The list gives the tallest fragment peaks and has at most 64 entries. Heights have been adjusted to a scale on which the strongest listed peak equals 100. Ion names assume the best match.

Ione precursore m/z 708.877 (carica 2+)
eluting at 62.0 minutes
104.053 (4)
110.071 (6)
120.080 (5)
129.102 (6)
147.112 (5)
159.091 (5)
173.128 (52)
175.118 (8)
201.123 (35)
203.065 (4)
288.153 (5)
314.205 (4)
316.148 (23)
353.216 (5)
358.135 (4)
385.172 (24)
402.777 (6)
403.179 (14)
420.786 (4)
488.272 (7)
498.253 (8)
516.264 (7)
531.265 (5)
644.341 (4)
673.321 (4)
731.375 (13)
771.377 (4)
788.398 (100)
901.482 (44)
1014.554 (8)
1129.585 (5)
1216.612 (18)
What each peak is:
- a2, 173.128
- y1, 175.118
- b2, 201.123
- internal SD, 203.065
- b3, 288.153
- internal ISD, 316.148
- b4-H2O, 385.172
- b4, 403.179
- a5, 488.272
- b5-H2O, 498.253
- b5, 516.264
- y4, 531.265
- y5, 644.341
- y6, 731.375
- y7-NH3, 771.377
- y7, 788.398
- y8, 901.482
- b10, 1014.554
- y10, 1129.585
- y11, 1216.612
Call: SISDLIGSLQNNR
P(correct): 99%
Theoretical neutral mass: 1415.7369 Da; Explained intensity: 87%; Bonds covered: 10 of 12; Order not shown by the fragments: S1-I2

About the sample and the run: Sample species: Saccharomyces cerevisiae. Conditions of this sample: strain: BY4741; material: cells; genotype: NAT3-protein A tagged; treatment: bait Nat3p (NatB); extract: IgG affinity purification of translating ribosomes (sel-TRAP). The protease used was trypsin. The instrument in this experiment was Q Exactive; ions were fragmented by HCD.